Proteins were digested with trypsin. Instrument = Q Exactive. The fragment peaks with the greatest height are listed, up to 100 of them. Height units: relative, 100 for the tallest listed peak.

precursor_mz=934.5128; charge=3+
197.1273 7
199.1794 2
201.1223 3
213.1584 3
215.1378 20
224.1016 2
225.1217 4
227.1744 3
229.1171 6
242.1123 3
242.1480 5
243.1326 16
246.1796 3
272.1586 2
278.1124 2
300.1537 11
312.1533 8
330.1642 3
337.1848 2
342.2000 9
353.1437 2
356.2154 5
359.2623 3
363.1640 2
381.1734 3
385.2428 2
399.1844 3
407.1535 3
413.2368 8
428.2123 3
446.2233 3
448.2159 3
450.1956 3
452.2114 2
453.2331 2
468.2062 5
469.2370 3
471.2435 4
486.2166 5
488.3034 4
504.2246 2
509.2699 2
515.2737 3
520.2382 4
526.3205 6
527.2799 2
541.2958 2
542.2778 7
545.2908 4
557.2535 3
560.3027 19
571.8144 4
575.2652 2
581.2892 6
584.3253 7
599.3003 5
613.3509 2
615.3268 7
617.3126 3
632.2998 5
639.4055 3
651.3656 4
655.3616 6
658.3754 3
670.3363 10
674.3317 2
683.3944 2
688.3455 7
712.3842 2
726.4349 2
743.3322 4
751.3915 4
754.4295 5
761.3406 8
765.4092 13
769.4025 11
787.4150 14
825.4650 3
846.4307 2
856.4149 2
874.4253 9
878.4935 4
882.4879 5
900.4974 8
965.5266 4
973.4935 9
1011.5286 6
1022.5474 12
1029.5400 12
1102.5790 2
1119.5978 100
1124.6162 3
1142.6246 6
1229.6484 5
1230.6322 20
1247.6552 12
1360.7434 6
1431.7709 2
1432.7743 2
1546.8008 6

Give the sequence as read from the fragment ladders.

The precursor sits at m/z 934.5128 with charge 3+, so the neutral mass is 2800.517 Da.

y ions read from the C-terminal end; the starting point is water plus a proton (19.018):
y2 246.1796: +227.1618 = tentatively K + V, order unknown
y3 359.2623: +113.0827 = L/I
y4 488.3034: +129.0411 = E
y5 651.3656: +163.0622 = Y
y6 765.4092: +114.0436 = N
y7 878.4935: +113.0843 = L/I
y8 965.5266: +87.0331 = S
y9 1022.5474: +57.0208 = G
y10 1119.5978: +97.0504 = P
y11 1247.6552: +128.0574 = Q
y12 1360.7434: +113.0882 = L/I
y13 1431.7709: +71.0275 = A
y14 1546.8008: +115.0299 = D
From the last y ion to the intact peptide (MH+): 1254.72 = an unassigned stretch

In the b series, reading runs from the N-terminus and begins at a proton (1.007):
b2 243.1326: +242.1253 = tentatively E + L/I, or K + N, order unknown
b3 330.1642: +87.0316 = S
b5 504.2246: +174.0604 = maybe S + S
b6 617.3126: +113.0880 = L/I
b7 688.3455: +71.0329 = A
b8 787.4150: +99.0695 = V
b9 900.4974: +113.0824 = L/I
b10 1029.5400: +129.0426 = E
b11 1142.6246: +113.0846 = L/I

Across the two ladders, b 1142.6246 to the complement of y 1546.8008: 113.11 = L/I

From these steps alone: [242.1253]S[174.0604]LAVLELLDALQPGSLNYEL[227.1618]. I and L are not distinguished.

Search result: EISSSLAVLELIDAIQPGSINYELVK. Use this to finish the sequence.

242.1253 = EI (calculated 242.127)
174.0604 = SS (calculated 174.064)
227.1618 = VK (calculated 227.163)
Whole peptide: calculated 2800.511 Da, measured 2800.517.

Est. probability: 0.99
Annotation: internal LI-CO (199.1794), internal IS (201.1223), internal VL (213.1584), a2 (215.1378), internal PGS-H2O (224.1016), b2-H2O (225.1217), internal LI (227.1744), internal ID (229.1171), internal PGS (242.1123), internal IQ (242.1480), b2 (243.1326), y2 (246.1796), internal SLA (272.1586), internal NY (278.1124), internal IDA (300.1537), b3-H2O (312.1533), b3 (330.1642), internal VLE (342.2000), internal LEL (356.2154), y3 (359.2623), b4-H2O (399.1844), internal NYE (407.1535), internal AVLE (413.2368), internal DAIQ (428.2123), internal PGSIN (469.2370), internal ELID (471.2435), b5-H2O (486.2166), y4 (488.3034), b5 (504.2246), internal INYE (520.2382), y10++ (560.3027), b6-H2O (599.3003), y11-H2O++ (615.3268), b6 (617.3126), internal PGSINY (632.2998), y5 (651.3656), b7-H2O (670.3363), b7 (688.3455), y6 (765.4092), b8-H2O (769.4025), b8 (787.4150), y7 (878.4935), b9-H2O (882.4879), b9 (900.4974), y8 (965.5266), b10-H2O (1011.5286), y9 (1022.5474), b10 (1029.5400), y10-NH3 (1102.5790), y10 (1119.5978), b11-H2O (1124.6162), b11 (1142.6246), y11-H2O (1229.6484), y11-NH3 (1230.6322), y11 (1247.6552), y12 (1360.7434), y13 (1431.7709), y13 13C (1432.7743), y14 (1546.8008)